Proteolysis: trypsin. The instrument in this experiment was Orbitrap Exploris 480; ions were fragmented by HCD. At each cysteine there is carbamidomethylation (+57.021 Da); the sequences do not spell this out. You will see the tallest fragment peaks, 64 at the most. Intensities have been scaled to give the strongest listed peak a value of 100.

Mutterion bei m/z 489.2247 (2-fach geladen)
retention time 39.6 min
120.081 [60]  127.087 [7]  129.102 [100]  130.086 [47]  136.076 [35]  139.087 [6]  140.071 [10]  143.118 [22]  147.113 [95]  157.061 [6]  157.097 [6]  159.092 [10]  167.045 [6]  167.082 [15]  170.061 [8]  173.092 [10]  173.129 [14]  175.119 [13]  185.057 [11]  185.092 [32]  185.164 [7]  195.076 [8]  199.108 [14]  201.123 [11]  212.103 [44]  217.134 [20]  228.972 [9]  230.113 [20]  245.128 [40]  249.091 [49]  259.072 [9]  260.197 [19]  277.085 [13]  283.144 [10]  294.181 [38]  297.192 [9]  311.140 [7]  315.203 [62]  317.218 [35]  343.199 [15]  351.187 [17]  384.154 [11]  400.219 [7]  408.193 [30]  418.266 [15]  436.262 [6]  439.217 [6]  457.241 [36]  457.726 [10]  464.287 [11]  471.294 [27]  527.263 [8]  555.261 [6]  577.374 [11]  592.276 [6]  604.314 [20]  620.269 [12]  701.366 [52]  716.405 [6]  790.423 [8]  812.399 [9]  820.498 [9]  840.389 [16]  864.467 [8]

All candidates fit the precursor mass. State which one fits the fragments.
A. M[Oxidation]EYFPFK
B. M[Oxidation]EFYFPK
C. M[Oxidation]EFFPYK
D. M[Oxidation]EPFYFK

Best fit: D
Matching b and y ions: 5 for A, 4 for B, 4 for C and 7 for D.

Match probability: 99%
Fragment assignments: 129.102 = y1-H2O | 147.113 = y1 | 120.081 = imm F | 701.366 = y5 | 249.091 = a2 | 130.086 = y1-NH3 | 294.181 = y2 | 457.241 = y3 | 136.076 = imm Y | 408.193 = internal PFY | 604.314 = y4 | 351.187 = y5++ | 277.085 = b2 | 620.269 = b5-CH4SO | 812.399 = y6-H2O | 259.072 = b2-H2O | 555.261 = internal PFYF